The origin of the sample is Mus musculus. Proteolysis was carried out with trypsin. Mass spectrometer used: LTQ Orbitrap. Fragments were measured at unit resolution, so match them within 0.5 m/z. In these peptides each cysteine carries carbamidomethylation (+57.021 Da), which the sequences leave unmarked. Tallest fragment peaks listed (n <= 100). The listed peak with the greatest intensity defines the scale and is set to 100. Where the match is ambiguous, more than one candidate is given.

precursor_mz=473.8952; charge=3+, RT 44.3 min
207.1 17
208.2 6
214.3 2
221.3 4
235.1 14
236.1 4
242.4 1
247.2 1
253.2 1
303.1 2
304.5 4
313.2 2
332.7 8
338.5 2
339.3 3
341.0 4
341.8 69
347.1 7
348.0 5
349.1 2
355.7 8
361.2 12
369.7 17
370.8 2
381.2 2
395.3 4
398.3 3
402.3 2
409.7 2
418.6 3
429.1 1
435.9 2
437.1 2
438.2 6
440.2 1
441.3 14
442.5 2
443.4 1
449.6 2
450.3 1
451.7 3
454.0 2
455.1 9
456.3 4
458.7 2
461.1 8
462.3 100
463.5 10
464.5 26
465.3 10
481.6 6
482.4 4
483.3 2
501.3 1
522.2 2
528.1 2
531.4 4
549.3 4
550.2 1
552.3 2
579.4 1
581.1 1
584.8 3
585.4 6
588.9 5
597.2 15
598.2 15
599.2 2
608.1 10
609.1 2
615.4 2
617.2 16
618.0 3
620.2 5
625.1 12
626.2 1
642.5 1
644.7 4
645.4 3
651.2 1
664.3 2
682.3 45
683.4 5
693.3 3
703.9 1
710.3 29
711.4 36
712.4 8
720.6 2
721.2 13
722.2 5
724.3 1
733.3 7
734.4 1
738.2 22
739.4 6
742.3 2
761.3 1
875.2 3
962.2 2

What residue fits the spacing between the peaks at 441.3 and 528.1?
A gap of 86.8 fits serine (S), residue mass 87.0.

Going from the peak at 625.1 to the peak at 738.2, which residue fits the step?
Delta = 113.1; match: leucine or isoleucine (L/I) (residue mass 113.1).

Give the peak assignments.
y3 +PYR(+6) at 441.3, y4 +S at 528.1, y6 +PG at 682.3, y6++ at 341.8, y7++ +I at 398.3, y9++ +EH at 531.4, y10++ +D at 588.9, y11++ +G at 617.2, b5 at 625.1, b6 +I at 738.2, b6++ at 369.7, b11++ at 620.2, a5 at 597.2, y3 isotope at 442.5, b5 isotope at 626.2, y6 isotope at 683.4

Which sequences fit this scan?
  WGDEHIPGSPYR(+6) - confident

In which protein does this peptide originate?
Filamin-A (Flna, Q8BTM8), residues 2632 to 2643.

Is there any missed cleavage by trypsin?
None present.

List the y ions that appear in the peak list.
y3, y4, y6, y7, y9, y10 and y11.

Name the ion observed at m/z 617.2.
m/z 617.2 corresponds to y11++, i.e. the last 11 residues (GDEHIPGSPYR), charge 2+.